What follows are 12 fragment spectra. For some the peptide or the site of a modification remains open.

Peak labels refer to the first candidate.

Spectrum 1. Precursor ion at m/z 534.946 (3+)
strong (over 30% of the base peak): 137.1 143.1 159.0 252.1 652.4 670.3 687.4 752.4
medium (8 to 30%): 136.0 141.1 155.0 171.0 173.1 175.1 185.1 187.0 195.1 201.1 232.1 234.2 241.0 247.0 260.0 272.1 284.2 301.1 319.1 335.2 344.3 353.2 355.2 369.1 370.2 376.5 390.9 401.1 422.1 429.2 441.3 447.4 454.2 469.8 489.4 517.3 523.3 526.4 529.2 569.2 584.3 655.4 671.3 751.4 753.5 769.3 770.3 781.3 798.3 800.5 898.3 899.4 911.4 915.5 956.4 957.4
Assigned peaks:
m/z 155.0: y1 +K(+8)
m/z 353.2: y3 +PT
m/z 489.4: y4 +K(+8)
m/z 687.4: y6 +PT
m/z 800.5: y7 +L
m/z 401.1: y7^2
m/z 915.5: y8 +D
m/z 159.0: b2 +SA
m/z 137.1: y1-H2O
m/z 141.1: b2-H2O
m/z 260.0: a3
m/z 670.3: y6-NH3 or b7-H2O
Suggested sequence: SAEEEAADLPTK(+8)PTK(+8)
Confidence: 98%
Molecular formula: C55[13C]12H111N13[15N]4O27
Calculated monoisotopic mass: 1601.8119 Da
Intensity explained: 23%

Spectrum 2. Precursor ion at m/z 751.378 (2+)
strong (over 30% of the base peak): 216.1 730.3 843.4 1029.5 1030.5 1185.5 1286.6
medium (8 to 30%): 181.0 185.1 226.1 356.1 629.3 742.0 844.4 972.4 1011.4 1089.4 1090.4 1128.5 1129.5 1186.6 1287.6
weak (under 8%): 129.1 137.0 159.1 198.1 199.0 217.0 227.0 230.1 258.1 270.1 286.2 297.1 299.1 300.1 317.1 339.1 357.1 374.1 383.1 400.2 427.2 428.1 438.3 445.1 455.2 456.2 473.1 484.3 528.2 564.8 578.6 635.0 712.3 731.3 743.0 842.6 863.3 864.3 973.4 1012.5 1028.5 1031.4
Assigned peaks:
m/z 185.1: y1 +R(+10)
m/z 286.2: y2 +T
m/z 400.2: y3 +N
m/z 528.2: y4 +Q
m/z 629.3: y5 +T
m/z 730.3: y6 +T
m/z 843.4: y7 +L
m/z 972.4: y8 +E
m/z 1029.5: y9 +G
m/z 1128.5: y10 +V
m/z 564.8: y10^2
m/z 1185.5: y11 +G
m/z 1286.6: y12 +T
m/z 216.1: b2 +SQ
m/z 317.1: b3 +T
m/z 374.1: b4 +G
m/z 473.1: b5 +V
m/z 383.1: y3-NH3
m/z 712.3: y6-H2O
m/z 1011.4: y9-H2O
m/z 198.1: b2-H2O
m/z 199.0: b2-NH3
m/z 299.1: b3-H2O
m/z 300.1: b3-NH3
m/z 356.1: b4-H2O
m/z 455.2: b5-H2O
m/z 456.2: b5-NH3
m/z 445.1: a5
m/z 742.0: p-H2O^2
m/z 731.3: y6 13C
m/z 844.4: y7 13C
m/z 973.4: y8 13C
m/z 1030.5: y9 13C
m/z 1129.5: y10 13C
m/z 1186.6: y11 13C
m/z 1287.6: y12 13C
Suggested sequence: SQTGVGELTTQNTR(+10)
Confidence: 99%
Molecular formula: C53[13C]6H102N16[15N]4O25
Calculated monoisotopic mass: 1500.7408 Da
Intensity explained: 76%

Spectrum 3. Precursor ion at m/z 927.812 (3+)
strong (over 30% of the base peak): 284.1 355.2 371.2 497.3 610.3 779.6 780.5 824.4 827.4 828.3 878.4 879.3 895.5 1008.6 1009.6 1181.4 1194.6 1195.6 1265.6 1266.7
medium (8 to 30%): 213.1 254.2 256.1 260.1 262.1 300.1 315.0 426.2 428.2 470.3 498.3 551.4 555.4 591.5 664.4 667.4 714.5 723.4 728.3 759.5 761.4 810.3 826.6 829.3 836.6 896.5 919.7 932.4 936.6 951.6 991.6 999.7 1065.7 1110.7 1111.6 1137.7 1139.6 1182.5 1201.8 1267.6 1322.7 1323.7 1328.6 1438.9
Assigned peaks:
m/z 254.2: y2 +VK(+8)
m/z 426.2: y4 +GD
m/z 497.3: y5 +A
m/z 610.3: y6 +L
m/z 723.4: y7 +I
m/z 824.4: y8 +T
m/z 895.5: y9 +A
m/z 1008.6: y10 +I
m/z 1137.7: y11 +E
m/z 1194.6: y12 +G
m/z 1322.7: y13 +Q
m/z 836.6: y16^2 +AFM
m/z 371.2: b3 +C(cam)PL
m/z 470.3: b4 +V
m/z 728.3: b7 +GSN
m/z 827.4: b8 +V
m/z 1181.4: b11 +PWA
m/z 591.5: b11^2
m/z 1328.6: b12 +F
m/z 991.6: y10-NH3
m/z 810.3: b8-NH3
m/z 878.4: b16-H2O^2
m/z 498.3: y5 13C
m/z 828.3: b8 13C
m/z 1009.6: y10 13C
m/z 1182.5: b11 13C
m/z 1195.6: y12 13C
m/z 1323.7: y13 13C
Suggested sequence: C(cam)PLVGSNVPWAFMQGEIATILAGDVK(+8)
Confidence: 99%
Molecular formula: C119[13C]6H197N29[15N]2O36S2
Calculated monoisotopic mass: 2780.4121 Da
Intensity explained: 54%

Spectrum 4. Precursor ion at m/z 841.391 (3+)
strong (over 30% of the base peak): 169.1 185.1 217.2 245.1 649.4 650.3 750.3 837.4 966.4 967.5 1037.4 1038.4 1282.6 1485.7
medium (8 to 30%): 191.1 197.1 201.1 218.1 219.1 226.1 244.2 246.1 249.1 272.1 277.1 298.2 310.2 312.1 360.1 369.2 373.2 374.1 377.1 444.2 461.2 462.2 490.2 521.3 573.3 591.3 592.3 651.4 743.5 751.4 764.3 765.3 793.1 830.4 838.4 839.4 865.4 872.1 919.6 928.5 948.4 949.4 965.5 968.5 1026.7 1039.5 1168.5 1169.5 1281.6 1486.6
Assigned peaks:
m/z 185.1: y1 +R(+10)
m/z 298.2: y2 +L
m/z 461.2: y3 +Y
m/z 592.3: y4 +M
m/z 649.4: y5 +G
m/z 750.3: y6 +T
m/z 837.4: y7 +S
m/z 966.4: y8 +E
m/z 1037.4: y9 +A
m/z 1168.5: y10 +M
m/z 1282.6: y11 +N
m/z 219.1: b2 +FA
m/z 377.1: b4 +TG
m/z 490.2: b5 +I
m/z 591.3: b6 +T
m/z 1485.7: b13
m/z 743.5: b13^2
m/z 444.2: y3-NH3
m/z 948.4: y8-H2O
m/z 949.4: y8-NH3
m/z 201.1: b2-H2O
m/z 573.3: b6-H2O
m/z 928.5: b17-H2O^2
m/z 191.1: a2
m/z 650.3: y5 13C
m/z 751.4: y6 13C
m/z 838.4: y7 13C
m/z 967.5: y8 13C
m/z 1038.4: y9 13C
m/z 1486.6: b13 13C
Suggested sequence: FATGITPFEFENMAESTGMYLR(+10)
Confidence: 99%
Molecular formula: C107[13C]6H166N22[15N]4O35S2
Calculated monoisotopic mass: 2521.1533 Da
Intensity explained: 56%

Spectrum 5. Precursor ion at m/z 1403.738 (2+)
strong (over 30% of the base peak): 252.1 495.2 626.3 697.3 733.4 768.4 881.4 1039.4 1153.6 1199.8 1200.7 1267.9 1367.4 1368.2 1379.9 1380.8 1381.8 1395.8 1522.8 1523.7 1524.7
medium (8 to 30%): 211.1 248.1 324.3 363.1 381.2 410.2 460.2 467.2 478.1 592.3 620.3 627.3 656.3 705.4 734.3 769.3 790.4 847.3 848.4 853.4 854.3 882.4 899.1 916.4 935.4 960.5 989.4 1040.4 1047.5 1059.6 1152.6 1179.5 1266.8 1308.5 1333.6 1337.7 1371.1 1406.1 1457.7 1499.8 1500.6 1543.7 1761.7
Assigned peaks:
m/z 252.1: y2 +PK(+8)
m/z 381.2: y3 +E
m/z 495.2: y4 +N
m/z 626.3: y5 +M
m/z 697.3: y6 +A
m/z 768.4: y7 +A
m/z 881.4: y8 +I
m/z 1039.4: y10 +SA
m/z 1152.6: y11 +L
m/z 1499.8: y14 +YAI
m/z 410.2: b4
m/z 620.3: b6 +PL
m/z 733.4: b7 +L
m/z 790.4: b8 +G
m/z 1047.5: b11 +GSL
m/z 363.1: y3-H2O
m/z 478.1: y4-NH3
m/z 935.4: y9-NH3
m/z 916.4: b10-H2O
m/z 592.3: a6
m/z 705.4: a7
m/z 734.3: b7 13C
m/z 769.3: y7 13C
m/z 882.4: y8 13C
m/z 1040.4: y10 13C
m/z 1500.6: y14 13C
Suggested sequence: SGEK(+8)PLLGGSLMEYAILSAIAAMNEPK(+8)
Confidence: 99%
Molecular formula: C111[13C]12H204N26[15N]4O39S2
Calculated monoisotopic mass: 2805.4627 Da
Intensity explained: 38%

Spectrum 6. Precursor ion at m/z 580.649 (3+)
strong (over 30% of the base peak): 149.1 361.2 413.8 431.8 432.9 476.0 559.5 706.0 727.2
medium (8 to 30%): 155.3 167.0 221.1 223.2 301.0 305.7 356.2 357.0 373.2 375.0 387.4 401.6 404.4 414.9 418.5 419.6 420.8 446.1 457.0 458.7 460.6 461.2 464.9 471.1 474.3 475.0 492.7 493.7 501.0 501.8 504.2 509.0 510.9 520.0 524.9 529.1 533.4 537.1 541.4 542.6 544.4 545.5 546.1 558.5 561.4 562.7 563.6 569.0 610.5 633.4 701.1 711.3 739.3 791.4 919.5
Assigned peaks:
m/z 155.3: y1 +K(+8)
m/z 633.4: y5
m/z 791.4: y7 +GT
m/z 361.2: b3 +R(+10)GH
m/z 474.3: b4 +I
m/z 610.5: b5 +K(+8)
m/z 305.7: b5^2
m/z 739.3: b6 +E
Suggested sequence: R(+10)GHIK(+8)EPLGTHGHM(ox)K(+8)
Confidence: 98%
Molecular formula: C55[13C]18H120N18[15N]8O20S
Calculated monoisotopic mass: 1738.9260 Da
Intensity explained: 12%

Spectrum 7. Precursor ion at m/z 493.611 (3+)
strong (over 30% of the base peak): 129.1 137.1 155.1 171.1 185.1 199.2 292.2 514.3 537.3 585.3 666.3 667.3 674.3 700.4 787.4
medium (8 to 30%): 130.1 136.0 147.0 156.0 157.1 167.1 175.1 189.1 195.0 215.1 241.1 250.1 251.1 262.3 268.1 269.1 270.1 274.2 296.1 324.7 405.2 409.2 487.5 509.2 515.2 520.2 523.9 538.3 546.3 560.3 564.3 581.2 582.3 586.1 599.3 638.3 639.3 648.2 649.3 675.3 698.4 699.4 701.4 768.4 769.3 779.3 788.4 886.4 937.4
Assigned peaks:
m/z 155.1: y1 +K(+8)
m/z 292.2: y2 +H
m/z 405.2: y3 +L
m/z 599.3: y5 +GH
m/z 700.4: y6 +T
m/z 537.3: b4
m/z 666.3: b5 +E
m/z 779.3: b6 +I
m/z 937.4: b8 +TG
m/z 137.1: y1-H2O
m/z 274.2: y2-H2O
m/z 582.3: y5-NH3
m/z 649.3: b5-NH3
m/z 585.3: b10-H2O^2
m/z 638.3: a5
m/z 667.3: b5 13C
m/z 701.4: y6 13C
Suggested sequence: QR(+10)LEEITGHLHK(+8)
Confidence: 99%
Molecular formula: C51[13C]12H105N15[15N]6O19
Calculated monoisotopic mass: 1477.8120 Da
Intensity explained: 38%

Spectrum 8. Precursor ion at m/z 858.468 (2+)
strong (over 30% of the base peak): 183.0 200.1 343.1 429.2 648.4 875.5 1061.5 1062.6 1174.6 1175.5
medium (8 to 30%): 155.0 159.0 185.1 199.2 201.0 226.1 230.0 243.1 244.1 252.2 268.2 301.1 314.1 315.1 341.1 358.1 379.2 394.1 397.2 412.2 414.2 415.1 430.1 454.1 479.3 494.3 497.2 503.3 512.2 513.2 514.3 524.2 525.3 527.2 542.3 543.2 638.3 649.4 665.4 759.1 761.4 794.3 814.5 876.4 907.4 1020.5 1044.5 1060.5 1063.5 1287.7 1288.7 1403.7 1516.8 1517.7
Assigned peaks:
m/z 155.0: y1 +K(+8)
m/z 268.2: y2 +L
m/z 397.2: y3 +E
m/z 512.2: y4 +D
m/z 648.4: y5 +K(+8)
m/z 761.4: y6 +I
m/z 875.5: y7 +N
m/z 1061.5: y8 +W
m/z 1174.6: y9 +I
m/z 1287.7: y10 +L
m/z 1516.8: y12 +ND
m/z 759.1: y12^2
m/z 200.1: b2 +AQ
m/z 314.1: b3 +N
m/z 429.2: b4 +D
m/z 542.3: b5 +L
m/z 379.2: y3-H2O
m/z 494.3: y4-H2O
m/z 1044.5: y8-NH3
m/z 183.0: b2-NH3
m/z 412.2: b4-NH3
m/z 524.2: b5-H2O
m/z 525.3: b5-NH3
m/z 638.3: b6-NH3
m/z 514.3: a5
m/z 159.0: immonium W
m/z 430.1: b4 13C
m/z 649.4: y5 13C
m/z 876.4: y7 13C
m/z 1062.6: y8 13C
m/z 1175.5: y9 13C
m/z 1288.7: y10 13C
Suggested sequence: AQNDLIWNIK(+8)DELK(+8)
Confidence: 99%
Molecular formula: C64[13C]12H122N16[15N]4O24
Calculated monoisotopic mass: 1714.9225 Da
Intensity explained: 63%

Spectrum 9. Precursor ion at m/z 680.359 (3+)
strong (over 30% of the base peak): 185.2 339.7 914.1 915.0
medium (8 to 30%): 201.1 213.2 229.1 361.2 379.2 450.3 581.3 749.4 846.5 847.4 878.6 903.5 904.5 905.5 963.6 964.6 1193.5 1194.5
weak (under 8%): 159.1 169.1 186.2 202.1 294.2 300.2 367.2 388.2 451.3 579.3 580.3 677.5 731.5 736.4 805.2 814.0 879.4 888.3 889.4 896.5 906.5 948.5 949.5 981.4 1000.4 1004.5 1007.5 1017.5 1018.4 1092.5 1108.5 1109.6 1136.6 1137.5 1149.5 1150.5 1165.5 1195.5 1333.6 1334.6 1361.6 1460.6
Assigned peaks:
m/z 185.2: y1 +R(+10)
m/z 379.2: y3 +PP
m/z 450.3: y4 +A
m/z 581.3: y5 +M
m/z 339.7: y6^2 +P
m/z 749.4: y7 +A
m/z 846.5: y8 +P
m/z 903.5: y9 +G
m/z 1004.5: y10 +T
m/z 1460.6: y15
m/z 814.0: y16^2 +R(+10)
m/z 878.6: y17^2 +E
m/z 914.1: y18^2 +A
m/z 963.6: y19^2 +V
m/z 213.2: b2 +IV
m/z 579.3: b5 +AER(+10)
m/z 367.2: b7^2 +PG
m/z 948.5: b9 +TN
m/z 1136.6: b11 +ST
m/z 1193.5: b12 +G
m/z 1361.6: b14 +PA
m/z 361.2: y3-H2O
m/z 451.3: y4 13C
m/z 847.4: y8 13C
m/z 904.5: y9 13C
m/z 949.5: b9 13C
m/z 1137.5: b11 13C
m/z 1194.5: b12 13C
Suggested sequence: IVAER(+10)PGTNSTGPAPMAPPR(+10)
Confidence: 99%
Molecular formula: C74[13C]12H143N19[15N]8O27S
Calculated monoisotopic mass: 2038.0533 Da
Intensity explained: 67%

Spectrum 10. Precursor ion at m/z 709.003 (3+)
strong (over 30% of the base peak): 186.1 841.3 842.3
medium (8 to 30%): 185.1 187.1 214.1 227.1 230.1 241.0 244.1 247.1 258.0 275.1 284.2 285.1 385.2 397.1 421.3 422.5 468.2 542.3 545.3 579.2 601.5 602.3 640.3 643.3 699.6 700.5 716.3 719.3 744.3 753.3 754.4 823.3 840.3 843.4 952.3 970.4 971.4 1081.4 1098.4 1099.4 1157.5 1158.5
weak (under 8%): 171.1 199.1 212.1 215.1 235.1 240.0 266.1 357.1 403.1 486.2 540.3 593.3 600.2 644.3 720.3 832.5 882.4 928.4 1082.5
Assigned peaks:
m/z 185.1: y1 +R(+10)
m/z 542.3: y4 +GNW
m/z 643.3: y5 +T
m/z 744.3: y6 +T
m/z 841.3: y7 +P
m/z 421.3: y7^2
m/z 970.4: y8 +E
m/z 1098.4: y9 +Q
m/z 214.1: b2 +NV
m/z 285.1: b3 +A
m/z 486.2: b6 +SGG
m/z 600.2: b8 +GG
m/z 928.4: b12
m/z 823.3: y7-H2O
m/z 1081.4: y9-NH3
m/z 186.1: a2
m/z 468.2: b6-H2O or y3-NH3
m/z 644.3: y5 13C
m/z 842.3: y7 13C
m/z 971.4: y8 13C
m/z 1082.5: y9-NH3 13C
m/z 1099.4: y9 13C
Suggested sequence: NVASGGGGVGDGVQEPTTGNWR(+10)
Confidence: 99%
Molecular formula: C81[13C]6H135N25[15N]4O33
Calculated monoisotopic mass: 2123.9860 Da
Intensity explained: 51%

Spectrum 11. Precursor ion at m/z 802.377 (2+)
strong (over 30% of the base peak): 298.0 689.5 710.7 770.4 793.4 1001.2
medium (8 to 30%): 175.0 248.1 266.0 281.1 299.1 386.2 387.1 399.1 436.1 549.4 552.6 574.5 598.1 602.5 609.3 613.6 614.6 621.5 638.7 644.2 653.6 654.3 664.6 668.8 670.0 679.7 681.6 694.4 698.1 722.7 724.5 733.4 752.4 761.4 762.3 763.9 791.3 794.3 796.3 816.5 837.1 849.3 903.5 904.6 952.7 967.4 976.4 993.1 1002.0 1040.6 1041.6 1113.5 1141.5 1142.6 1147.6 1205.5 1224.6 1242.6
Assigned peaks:
m/z 436.1: y3 +HNR(+10)
m/z 549.4: y4 +I
m/z 733.4: y6 +AL
m/z 967.4: y8 +SM(ox)
m/z 1205.5: y10 +TH
m/z 298.0: b2 +C(cam)H
m/z 399.1: b3 +T
m/z 710.7: b12^2
m/z 609.3: a5
m/z 281.1: y2-H2O or b2-NH3
m/z 793.4: p-H2O^2
Suggested sequence: C(cam)HTTHSM(ox)ALIHNR(+10)
Confidence: 99%
Molecular formula: C58[13C]6H104N20[15N]4O20S2
Calculated monoisotopic mass: 1602.7383 Da
Intensity explained: 22%

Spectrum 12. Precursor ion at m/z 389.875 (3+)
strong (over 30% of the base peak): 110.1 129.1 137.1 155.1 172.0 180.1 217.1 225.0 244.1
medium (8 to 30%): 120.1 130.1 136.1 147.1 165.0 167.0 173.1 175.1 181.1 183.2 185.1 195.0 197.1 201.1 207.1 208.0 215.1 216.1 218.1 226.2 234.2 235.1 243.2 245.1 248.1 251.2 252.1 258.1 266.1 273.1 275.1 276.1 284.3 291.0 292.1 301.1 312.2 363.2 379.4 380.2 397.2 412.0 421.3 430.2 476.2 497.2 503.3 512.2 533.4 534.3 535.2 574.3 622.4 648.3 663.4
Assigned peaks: no assignments
Suggested sequence: none found

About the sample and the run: Source species: Homo sapiens. Instrument used: Orbitrap Fusion. Fragment masses are of low resolution, good to about 0.5 m/z.